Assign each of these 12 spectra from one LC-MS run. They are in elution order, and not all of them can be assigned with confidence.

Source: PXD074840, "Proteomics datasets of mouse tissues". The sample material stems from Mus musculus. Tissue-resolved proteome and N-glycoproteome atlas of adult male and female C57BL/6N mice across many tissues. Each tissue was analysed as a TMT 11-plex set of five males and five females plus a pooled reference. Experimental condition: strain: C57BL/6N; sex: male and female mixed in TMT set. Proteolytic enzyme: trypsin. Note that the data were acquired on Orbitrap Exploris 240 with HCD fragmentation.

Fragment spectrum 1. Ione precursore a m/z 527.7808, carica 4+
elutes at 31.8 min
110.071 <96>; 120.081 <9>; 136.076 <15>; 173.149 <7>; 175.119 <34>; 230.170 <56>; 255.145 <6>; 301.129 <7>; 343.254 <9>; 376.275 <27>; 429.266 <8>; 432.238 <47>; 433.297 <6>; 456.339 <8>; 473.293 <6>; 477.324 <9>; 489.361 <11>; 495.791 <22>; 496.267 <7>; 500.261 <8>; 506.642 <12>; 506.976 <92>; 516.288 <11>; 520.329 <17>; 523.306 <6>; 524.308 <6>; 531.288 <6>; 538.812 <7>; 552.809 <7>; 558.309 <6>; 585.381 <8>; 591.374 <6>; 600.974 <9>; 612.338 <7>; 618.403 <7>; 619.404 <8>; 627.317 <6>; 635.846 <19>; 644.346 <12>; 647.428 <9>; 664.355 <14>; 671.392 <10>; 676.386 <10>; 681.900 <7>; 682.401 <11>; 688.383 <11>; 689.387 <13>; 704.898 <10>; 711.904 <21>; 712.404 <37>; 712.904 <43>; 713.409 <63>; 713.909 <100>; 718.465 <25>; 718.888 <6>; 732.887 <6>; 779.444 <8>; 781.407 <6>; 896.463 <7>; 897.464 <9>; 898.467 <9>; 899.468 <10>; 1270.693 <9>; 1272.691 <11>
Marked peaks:
175.119,y1 +R
516.288,y4 +NNL
644.346,y5 +Q
781.407,y6 +H
343.254,b1 +(tmt)-L
456.339,b2 +L
585.381,b3 +E
1270.693,b9
635.846,b9++
664.355,b10++ +G
732.887,b11++ +H
627.317,y5-NH3
110.071,immonium H
230.170,whole tag
Best candidate: (tmt)-LLETTDRPDGHQNNLR
P(correct): 99%
Monoisotopic mass: 2107.0973 Da
Taxon: Mus musculus
Order taken from the database: T4-D9, N13-L15

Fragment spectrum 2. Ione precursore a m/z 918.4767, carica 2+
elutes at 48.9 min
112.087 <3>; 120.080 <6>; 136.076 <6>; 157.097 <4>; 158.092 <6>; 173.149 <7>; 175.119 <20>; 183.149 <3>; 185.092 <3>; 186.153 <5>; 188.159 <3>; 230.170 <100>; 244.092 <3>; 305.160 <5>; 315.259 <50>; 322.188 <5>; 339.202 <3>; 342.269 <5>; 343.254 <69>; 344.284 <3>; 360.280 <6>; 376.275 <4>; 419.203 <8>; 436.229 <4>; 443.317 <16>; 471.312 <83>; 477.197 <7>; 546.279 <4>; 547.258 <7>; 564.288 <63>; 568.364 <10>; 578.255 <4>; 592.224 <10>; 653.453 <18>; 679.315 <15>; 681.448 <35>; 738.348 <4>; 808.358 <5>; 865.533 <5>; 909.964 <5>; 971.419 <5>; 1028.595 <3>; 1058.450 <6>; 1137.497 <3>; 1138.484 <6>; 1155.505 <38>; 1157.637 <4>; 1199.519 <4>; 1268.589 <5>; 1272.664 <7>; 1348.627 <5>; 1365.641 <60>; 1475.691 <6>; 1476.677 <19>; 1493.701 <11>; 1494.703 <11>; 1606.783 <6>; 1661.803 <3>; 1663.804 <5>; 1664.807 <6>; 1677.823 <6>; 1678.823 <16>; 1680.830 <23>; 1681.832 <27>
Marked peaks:
175.119,y1 +R
322.188,y2 +F
436.229,y3 +N
564.288,y4 +Q
679.315,y5 +D
808.358,y6 +E
971.419,y7 +Y
1058.450,y8 +S
1155.505,y9 +P
578.255,y9++
1268.589,y10 +L
1365.641,y11 +P
1493.701,y12 +Q
343.254,b1 +(tmt)-I
471.312,b2 +Q
568.364,b3 +P
681.448,b4 +L
865.533,b6 +PS
1028.595,b7 +Y
1157.637,b8 +E
1272.664,b9 +D
158.092,y1-NH3
305.160,y2-NH3
419.203,y3-NH3
546.279,y4-H2O
547.258,y4-NH3
1137.497,y9-H2O
1138.484,y9-NH3
1475.691,y12-H2O
1476.677,y12-NH3
738.348,y12-H2O++
315.259,a1
443.317,a2
653.453,a4
909.964,precursor-NH3++
157.097,internal-PS-CO
185.092,internal-PS
244.092,internal-DQ
339.202,internal-QPL
477.197,internal-PSYE
592.224,internal-PSYED
112.087,immonium R-NH3
120.080,immonium F
136.076,immonium Y
230.170,whole tag
1494.703,y12 isotope
Best candidate: (tmt)-IQPLPSYEDQNFR
P(correct): 99%
Monoisotopic mass: 1834.9417 Da
Taxon: Mus musculus
Order taken from the database: none

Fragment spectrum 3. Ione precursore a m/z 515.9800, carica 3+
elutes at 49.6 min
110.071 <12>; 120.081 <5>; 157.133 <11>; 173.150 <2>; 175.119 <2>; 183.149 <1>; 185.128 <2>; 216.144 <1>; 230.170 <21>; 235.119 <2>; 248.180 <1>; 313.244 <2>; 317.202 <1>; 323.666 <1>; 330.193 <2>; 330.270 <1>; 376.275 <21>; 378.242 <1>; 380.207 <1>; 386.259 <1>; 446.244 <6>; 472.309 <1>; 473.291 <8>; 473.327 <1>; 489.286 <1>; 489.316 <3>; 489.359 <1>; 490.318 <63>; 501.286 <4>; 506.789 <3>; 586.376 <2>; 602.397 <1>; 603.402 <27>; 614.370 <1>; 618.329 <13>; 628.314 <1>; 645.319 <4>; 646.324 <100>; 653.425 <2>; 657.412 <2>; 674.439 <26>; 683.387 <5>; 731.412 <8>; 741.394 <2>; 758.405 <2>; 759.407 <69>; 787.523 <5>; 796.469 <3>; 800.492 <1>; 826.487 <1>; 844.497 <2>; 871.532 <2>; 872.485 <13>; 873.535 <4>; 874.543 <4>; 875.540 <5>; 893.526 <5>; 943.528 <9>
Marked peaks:
376.275,y1 +K(tmt)
490.318,y2 +N
603.402,y3 +I
674.439,y4 +A
787.523,y5 +L
317.202,b1 +(tmt)-S
446.244,b2 +E
646.324,b4 +AE
759.407,b5 +I
872.485,b6 +L
943.528,b7 +A
472.309,y2-H2O
473.291,y2-NH3
586.376,y3-NH3
657.412,y4-NH3
628.314,b4-H2O
741.394,b5-H2O
489.286,a3
618.329,a4
731.412,a5
844.497,a6
157.133,internal-LA-CO
185.128,internal-LA
230.170,whole tag
Best candidate: (tmt)-SEAEILAINK(tmt)
P(correct): 99%
Monoisotopic mass: 1544.9180 Da
Order taken from the database: A3-E4

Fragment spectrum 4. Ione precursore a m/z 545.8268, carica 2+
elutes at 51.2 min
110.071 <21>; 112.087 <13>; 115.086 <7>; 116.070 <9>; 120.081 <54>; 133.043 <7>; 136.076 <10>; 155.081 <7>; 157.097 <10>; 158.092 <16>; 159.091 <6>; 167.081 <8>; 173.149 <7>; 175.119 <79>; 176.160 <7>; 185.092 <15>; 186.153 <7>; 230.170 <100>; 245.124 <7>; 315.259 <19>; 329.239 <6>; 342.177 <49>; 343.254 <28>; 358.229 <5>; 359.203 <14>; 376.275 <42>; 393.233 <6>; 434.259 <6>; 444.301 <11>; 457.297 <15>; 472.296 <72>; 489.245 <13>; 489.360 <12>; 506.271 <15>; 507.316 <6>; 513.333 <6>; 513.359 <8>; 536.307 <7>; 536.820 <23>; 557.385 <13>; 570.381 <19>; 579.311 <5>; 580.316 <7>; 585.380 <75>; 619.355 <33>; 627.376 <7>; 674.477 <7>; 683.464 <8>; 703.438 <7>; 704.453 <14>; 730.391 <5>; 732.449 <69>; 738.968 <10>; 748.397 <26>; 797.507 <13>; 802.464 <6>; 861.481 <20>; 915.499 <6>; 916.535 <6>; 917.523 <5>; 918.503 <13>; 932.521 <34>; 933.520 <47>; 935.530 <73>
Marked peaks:
175.119,y1 +R
359.203,y3 +PS
506.271,y4 +F
619.355,y5 +I
748.397,y6 +E
343.254,b1 +(tmt)-I
472.296,b2 +E
585.380,b3 +I
732.449,b4 +F
916.535,b6 +PS
158.092,y1-NH3
245.124,y2-NH3
342.177,y3-NH3
489.245,y4-NH3
730.391,y6-H2O
315.259,a1
444.301,a2
557.385,a3
704.453,a4
536.820,precursor-H2O++
157.097,internal-PS-CO
167.081,internal-PS-H2O
185.092,internal-PS
112.087,immonium R-NH3
120.081,immonium F
230.170,whole tag
Best candidate: (tmt)-IEIFPSR
P(correct): 99%
Monoisotopic mass: 1089.6385 Da
Order taken from the database: P5-S6

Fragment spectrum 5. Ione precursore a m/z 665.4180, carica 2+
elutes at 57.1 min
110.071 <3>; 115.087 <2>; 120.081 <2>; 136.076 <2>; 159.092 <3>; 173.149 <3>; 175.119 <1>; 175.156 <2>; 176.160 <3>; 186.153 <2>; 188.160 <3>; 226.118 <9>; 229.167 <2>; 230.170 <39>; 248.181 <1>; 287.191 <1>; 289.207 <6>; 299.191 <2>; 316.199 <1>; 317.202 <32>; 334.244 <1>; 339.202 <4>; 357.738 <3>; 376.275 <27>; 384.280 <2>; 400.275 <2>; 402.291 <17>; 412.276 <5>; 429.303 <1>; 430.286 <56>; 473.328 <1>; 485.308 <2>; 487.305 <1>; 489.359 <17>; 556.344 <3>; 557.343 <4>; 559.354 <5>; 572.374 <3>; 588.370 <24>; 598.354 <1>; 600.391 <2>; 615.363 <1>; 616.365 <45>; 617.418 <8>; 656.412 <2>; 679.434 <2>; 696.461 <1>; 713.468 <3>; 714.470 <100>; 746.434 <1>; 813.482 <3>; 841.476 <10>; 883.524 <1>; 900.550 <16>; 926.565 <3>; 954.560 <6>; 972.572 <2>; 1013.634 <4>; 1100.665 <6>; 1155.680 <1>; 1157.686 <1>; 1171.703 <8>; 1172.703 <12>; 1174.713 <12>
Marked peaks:
376.275,y1 +K(tmt)
489.359,y2 +I
617.418,y3 +Q
714.470,y4 +P
357.738,y4++
900.550,y5 +W
1013.634,y6 +L
317.202,b1 +(tmt)-S
430.286,b2 +L
616.365,b3 +W
841.476,b5 +PQ
954.560,b6 +I
600.391,y3-NH3
696.461,y4-H2O
883.524,y5-NH3
412.276,b2-H2O
598.354,b3-H2O
289.207,a1
402.291,a2
588.370,a3
813.482,a5
926.565,a6
656.412,precursor-H2O++
226.118,internal-PQ
339.202,internal-PQI
159.092,immonium W
230.170,whole tag
Best candidate: (tmt)-SLWPQIK(tmt)
P(correct): 99%
Monoisotopic mass: 1328.8222 Da
Taxon: Mus musculus
Order taken from the database: none

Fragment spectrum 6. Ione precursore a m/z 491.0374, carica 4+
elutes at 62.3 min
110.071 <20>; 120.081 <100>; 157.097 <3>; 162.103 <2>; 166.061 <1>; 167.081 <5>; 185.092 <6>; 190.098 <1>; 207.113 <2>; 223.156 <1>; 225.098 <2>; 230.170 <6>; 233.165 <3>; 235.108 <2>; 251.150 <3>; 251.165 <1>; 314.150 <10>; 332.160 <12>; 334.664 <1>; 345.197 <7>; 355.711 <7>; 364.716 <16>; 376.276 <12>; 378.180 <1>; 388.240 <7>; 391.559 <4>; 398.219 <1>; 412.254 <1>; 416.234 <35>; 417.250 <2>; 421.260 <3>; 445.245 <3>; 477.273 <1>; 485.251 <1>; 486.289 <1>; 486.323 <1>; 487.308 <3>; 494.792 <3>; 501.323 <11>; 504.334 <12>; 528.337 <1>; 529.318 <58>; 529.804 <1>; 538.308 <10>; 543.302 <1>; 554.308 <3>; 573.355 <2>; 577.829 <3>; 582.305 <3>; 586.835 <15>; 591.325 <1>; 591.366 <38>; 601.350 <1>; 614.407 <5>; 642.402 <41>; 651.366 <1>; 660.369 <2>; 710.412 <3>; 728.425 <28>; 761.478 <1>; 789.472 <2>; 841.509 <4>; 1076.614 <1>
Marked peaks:
376.276,y1 +K(tmt)
504.334,y2 +Q
591.366,y3 +S
728.425,y4 +H
364.716,y4++
841.509,y5 +I
421.260,y5++
494.792,y6++ +F
538.308,y7++ +S
586.835,y8++ +P
391.559,y8+++
660.369,y9++ +F
345.197,b1 +(tmt)-D
416.234,b2 +A
529.318,b3 +I
642.402,b4 +L
789.472,b5 +F
486.323,y2-H2O
487.308,y2-NH3
573.355,y3-H2O
710.412,y4-H2O
355.711,y4-H2O++
412.254,y5-H2O++
577.829,y8-H2O++
651.366,y9-H2O++
388.240,a2
501.323,a3
614.407,a4
761.478,a5
157.097,internal-PS-CO
167.081,internal-PS-H2O
185.092,internal-PS
207.113,internal-SF-CO
223.156,internal-IH-CO
225.098,internal-HS
235.108,internal-SF
251.150,internal-IH
314.150,internal-FPS-H2O
332.160,internal-FPS
398.219,internal-FIH
445.245,internal-LFPS
485.251,internal-SFIH
582.305,internal-PSFIH
110.071,immonium H
120.081,immonium F
230.170,whole tag
Best candidate: (tmt)-DAILFPSFIHSQK(tmt)
P(correct): 50%
Alternatives: (tmt)-DALLFPSFIHSQK(tmt) (prob. 50%)

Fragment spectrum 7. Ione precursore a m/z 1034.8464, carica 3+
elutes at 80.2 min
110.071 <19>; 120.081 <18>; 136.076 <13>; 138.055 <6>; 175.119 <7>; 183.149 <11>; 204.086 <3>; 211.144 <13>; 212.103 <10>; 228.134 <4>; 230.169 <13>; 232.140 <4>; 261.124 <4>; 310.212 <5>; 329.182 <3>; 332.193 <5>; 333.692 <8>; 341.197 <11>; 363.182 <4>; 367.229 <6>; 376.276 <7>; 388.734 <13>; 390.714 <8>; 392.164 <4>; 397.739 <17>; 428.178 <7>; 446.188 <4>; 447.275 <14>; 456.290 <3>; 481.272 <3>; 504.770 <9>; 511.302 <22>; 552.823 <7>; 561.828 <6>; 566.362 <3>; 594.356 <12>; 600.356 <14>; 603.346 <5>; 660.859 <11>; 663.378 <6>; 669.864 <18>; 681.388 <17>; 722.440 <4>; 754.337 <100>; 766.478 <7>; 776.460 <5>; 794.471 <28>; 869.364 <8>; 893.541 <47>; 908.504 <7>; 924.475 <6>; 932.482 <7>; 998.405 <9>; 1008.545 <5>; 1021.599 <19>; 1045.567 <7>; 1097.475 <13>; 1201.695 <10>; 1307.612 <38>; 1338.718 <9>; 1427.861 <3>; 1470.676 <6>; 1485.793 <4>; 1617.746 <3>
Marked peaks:
175.119,y1 +R
232.140,y2 +G
363.182,y3 +M
754.337,y6 +PYM
869.364,y7 +D
998.405,y8 +E
1097.475,y9 +V
1307.612,y11 +PL
1470.676,y12 +Y
1617.746,y13 +F
367.229,b1 +(tmt)-H
481.272,b3 +GG
594.356,b4 +L
681.388,b5 +S
341.197,b5++
794.471,b6 +L
397.739,b6++
893.541,b7 +V
447.275,b7++
1021.599,b8 +Q
511.302,b8++
561.828,b9++ +T
1338.718,b11 +TD
669.864,b11++
1485.793,b12 +F
663.378,b5-H2O
332.193,b5-H2O++
776.460,b6-H2O
388.734,b6-H2O++
552.823,b9-H2O++
603.346,b10-H2O++
660.859,b11-H2O++
566.362,a4
766.478,a6
183.149,internal-PL-CO
211.144,internal-PL
228.134,internal-VQ
261.124,internal-YP
310.212,internal-PLV
329.182,internal-VQT
392.164,internal-PYM
446.188,internal-QTTD
110.071,immonium H
120.081,immonium F
136.076,immonium Y
230.169,whole tag
Best candidate: (tmt)-HGGLSLVQTTDFFYPLVEDPYMMGR
P(correct): 99%
Monoisotopic mass: 3101.5194 Da
Taxon: Mus musculus
Order taken from the database: T10-D11, P15-L16, P20-M22

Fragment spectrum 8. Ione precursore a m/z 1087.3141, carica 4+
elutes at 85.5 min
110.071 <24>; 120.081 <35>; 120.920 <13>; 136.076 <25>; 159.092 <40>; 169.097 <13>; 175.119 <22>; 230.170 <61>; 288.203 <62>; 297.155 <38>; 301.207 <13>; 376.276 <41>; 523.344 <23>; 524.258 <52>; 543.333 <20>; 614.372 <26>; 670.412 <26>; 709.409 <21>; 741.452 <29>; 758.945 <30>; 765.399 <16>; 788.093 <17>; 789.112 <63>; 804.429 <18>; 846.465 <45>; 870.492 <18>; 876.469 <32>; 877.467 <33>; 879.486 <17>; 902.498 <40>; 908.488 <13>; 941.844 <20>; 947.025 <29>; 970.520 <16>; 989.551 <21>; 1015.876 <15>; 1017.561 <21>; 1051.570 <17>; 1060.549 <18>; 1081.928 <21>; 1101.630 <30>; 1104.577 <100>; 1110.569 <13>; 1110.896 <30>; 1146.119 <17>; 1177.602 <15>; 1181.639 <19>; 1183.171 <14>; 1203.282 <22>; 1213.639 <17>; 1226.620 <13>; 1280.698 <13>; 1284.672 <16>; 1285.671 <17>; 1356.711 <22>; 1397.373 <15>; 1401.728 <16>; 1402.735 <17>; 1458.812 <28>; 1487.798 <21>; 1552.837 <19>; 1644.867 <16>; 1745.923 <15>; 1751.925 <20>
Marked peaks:
376.276,y1 +K(tmt)
523.344,y2 +F
670.412,y3 +F
741.452,y4 +A
870.492,y5 +E
1017.561,y6 +F
301.207,b1 +(tmt)-A
804.429,b6
947.025,b13++
1110.569,b24+++
120.081,immonium F
136.076,immonium Y
230.170,whole tag
1110.896,b24+++ isotope
Best candidate: (tmt)-ASSTLDNLFK(tmt)ELDK(tmt)NGDGEVSYEEFEAFFK(tmt)
P(correct): 90%
Monoisotopic mass: 4345.2453 Da
Taxon: Mus musculus
Order taken from the database: S2-D6, N7-D13, K14-E24
Probable co-eluting peptide: (tmt)-ETTVVWDK(tmt)VTGEPLYNAVVWLDLR (3+, m/z 1087.94): y1 175.119, y2 288.203, b7 1060.549, y12 1458.812, y14 1644.867, y15 1745.923

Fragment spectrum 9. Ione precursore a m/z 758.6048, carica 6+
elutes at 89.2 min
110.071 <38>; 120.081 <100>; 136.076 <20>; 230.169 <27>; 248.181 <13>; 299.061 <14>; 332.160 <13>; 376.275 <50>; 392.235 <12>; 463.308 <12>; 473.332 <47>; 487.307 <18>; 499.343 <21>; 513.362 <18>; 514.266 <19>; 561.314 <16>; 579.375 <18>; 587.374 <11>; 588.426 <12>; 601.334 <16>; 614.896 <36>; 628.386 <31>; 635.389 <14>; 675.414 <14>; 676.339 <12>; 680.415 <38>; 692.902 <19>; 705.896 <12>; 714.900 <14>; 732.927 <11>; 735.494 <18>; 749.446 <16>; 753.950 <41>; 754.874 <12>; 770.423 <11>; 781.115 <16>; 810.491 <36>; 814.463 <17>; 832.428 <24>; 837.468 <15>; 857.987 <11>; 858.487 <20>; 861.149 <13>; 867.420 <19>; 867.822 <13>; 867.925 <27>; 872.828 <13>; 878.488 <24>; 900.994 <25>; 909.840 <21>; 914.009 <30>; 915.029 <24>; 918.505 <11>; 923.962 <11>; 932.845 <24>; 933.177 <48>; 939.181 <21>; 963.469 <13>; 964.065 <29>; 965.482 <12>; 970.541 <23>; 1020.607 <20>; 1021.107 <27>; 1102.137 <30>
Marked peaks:
376.275,y1 +K(tmt)
473.332,y2 +P
587.374,y3 +N
579.375,y6++ +K(tmt)VN
614.896,y7++ +A
680.415,y8++ +M
753.950,y9++ +F
810.491,y10++ +L
513.362,b3 +(tmt)-AVL
857.987,b13++
964.065,b15++ +IV
1020.607,b16++ +I
1102.137,b17++ +Y
814.463,b19+++ +HT
909.840,b22+++ +SAQ
392.235,y5-NH3++
110.071,immonium H
120.081,immonium F
136.076,immonium Y
230.169,whole tag
858.487,b13++ isotope
1021.107,b16++ isotope
Best candidate: (tmt)-AVLPAVC(cam)FNRPFLIVIYHTSAQSILFMAK(tmt)VNNPK(tmt)
P(correct): 90%
Monoisotopic mass: 4545.5729 Da
Taxon: Mus musculus
Order taken from the database: A1-L3, P4-L13, I14-V15, H18-T19, S20-Q22, S23-I24, K29-N31

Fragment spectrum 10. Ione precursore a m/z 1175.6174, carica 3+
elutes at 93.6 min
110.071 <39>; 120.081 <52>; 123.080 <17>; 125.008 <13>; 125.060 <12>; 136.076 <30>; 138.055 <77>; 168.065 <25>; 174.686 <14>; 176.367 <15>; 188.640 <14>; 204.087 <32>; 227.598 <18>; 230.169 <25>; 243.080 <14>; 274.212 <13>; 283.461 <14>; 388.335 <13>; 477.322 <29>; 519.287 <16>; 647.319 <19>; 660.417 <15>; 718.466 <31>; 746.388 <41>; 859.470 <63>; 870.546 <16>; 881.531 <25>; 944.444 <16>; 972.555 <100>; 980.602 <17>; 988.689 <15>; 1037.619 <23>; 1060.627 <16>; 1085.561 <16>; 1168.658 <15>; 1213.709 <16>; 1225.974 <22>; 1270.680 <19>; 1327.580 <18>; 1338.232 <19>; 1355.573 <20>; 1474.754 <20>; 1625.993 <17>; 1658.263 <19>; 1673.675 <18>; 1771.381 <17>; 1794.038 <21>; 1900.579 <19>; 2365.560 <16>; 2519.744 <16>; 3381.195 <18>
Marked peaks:
188.640,y1++ +K(tmt)
477.322,y2 +T
718.466,y5 +GAL
881.531,y6 +Y
980.602,y7 +V
1037.619,y8 +G
1168.658,y9 +M
647.319,b4
746.388,b5 +V
859.470,b6 +L
972.555,b7 +L
1270.680,b10 +PSN
136.076,immonium Y
230.169,whole tag
Best candidate: (tmt)-DSNTVLLPSNPSDVTSMVAQAMGVYGALTK(tmt)
P(correct): 90%
Monoisotopic mass: 3523.8308 Da
Taxon: Mus musculus
Order taken from the database: D1-T4, P8-N10, P11-A21, G26-L28

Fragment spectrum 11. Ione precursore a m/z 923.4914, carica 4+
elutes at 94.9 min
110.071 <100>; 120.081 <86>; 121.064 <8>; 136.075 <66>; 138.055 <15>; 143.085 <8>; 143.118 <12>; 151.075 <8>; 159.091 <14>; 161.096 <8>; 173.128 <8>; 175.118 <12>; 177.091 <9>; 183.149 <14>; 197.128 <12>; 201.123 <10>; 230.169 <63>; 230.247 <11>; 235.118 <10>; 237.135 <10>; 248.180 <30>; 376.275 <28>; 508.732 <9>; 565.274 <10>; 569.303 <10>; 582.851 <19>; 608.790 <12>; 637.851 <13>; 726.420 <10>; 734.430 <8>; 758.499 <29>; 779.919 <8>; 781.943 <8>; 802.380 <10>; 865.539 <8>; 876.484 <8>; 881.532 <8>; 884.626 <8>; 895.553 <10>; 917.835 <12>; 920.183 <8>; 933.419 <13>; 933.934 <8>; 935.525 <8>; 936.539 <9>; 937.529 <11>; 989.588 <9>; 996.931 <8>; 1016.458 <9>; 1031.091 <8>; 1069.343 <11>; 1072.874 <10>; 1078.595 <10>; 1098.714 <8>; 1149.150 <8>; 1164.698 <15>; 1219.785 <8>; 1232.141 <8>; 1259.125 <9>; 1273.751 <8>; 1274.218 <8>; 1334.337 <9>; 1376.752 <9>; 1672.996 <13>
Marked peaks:
376.275,y1 +K(tmt)
758.499,y5
895.553,y6 +H
1164.698,y9 +PAT
582.851,y9++
726.420,y12++ +SSL
920.183,y24+++
802.380,b6
933.419,b7 +M
781.943,y13-H2O++
1016.458,b8-H2O
110.071,immonium H
136.075,immonium Y
230.169,whole tag
Best candidate: (tmt)-GGVDDEMTLSAYITMALLESSLPATHPVVSK(tmt)
P(correct): 60%
Alternatives: something else (prob. 40%)

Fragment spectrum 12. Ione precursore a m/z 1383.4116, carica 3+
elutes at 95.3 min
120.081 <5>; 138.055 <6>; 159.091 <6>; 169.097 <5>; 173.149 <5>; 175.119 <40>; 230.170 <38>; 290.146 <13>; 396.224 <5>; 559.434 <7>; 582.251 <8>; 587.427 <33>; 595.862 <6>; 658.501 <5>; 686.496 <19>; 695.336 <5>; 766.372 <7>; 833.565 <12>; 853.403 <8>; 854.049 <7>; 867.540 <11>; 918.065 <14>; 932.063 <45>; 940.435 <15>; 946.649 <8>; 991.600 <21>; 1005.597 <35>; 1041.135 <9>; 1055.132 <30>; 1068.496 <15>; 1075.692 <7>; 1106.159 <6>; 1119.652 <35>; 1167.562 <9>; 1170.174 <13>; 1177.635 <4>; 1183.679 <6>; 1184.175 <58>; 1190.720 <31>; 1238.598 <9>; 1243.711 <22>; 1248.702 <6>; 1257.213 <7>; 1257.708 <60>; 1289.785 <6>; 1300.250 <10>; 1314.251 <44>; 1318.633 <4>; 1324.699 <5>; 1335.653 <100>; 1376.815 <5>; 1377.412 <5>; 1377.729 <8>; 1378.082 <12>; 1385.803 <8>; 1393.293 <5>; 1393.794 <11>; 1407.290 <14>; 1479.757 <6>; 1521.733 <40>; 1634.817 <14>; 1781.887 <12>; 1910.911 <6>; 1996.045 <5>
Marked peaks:
175.119,y1 +R
290.146,y2 +D
582.251,y4 +YE
695.336,y5 +L
766.372,y6 +A
853.403,y7 +S
940.435,y8 +S
1068.496,y9 +Q
1167.562,y10 +V
1238.598,y11 +A
1335.653,y12 +P
1521.733,y13 +W
1634.817,y14 +I
1781.887,y15 +F
1910.911,y16 +E
1479.757,y23++
587.427,b1 +(tmt)-K(tmt)
686.496,b2 +V
833.565,b3 +F
946.649,b4 +I
1075.692,b5 +E
1190.720,b6 +D
595.862,b6++
1289.785,b7 +V
1376.815,b8 +S
867.540,b9++ +K(tmt)
932.063,b10++ +E
1005.597,b11++ +F
1055.132,b12++ +V
1119.652,b13++ +E
1184.175,b14++ +E
1257.708,b15++ +F
1314.251,b16++ +I
1407.290,b17++ +W
1318.633,y12-NH3
1248.702,b15-H2O++
559.434,a1
658.501,a2
1377.412,precursor-H2O+++
1377.729,precursor-NH3+++
169.097,internal-PA
396.224,internal-PAVQ
120.081,immonium F
159.091,immonium W
230.170,whole tag
Best candidate: (tmt)-K(tmt)VFIEDVSK(tmt)EFVEEFIWPAVQSSALYEDR
P(correct): 99%
Monoisotopic mass: 4147.2126 Da
Taxon: Mus musculus
Order taken from the database: Y26-E27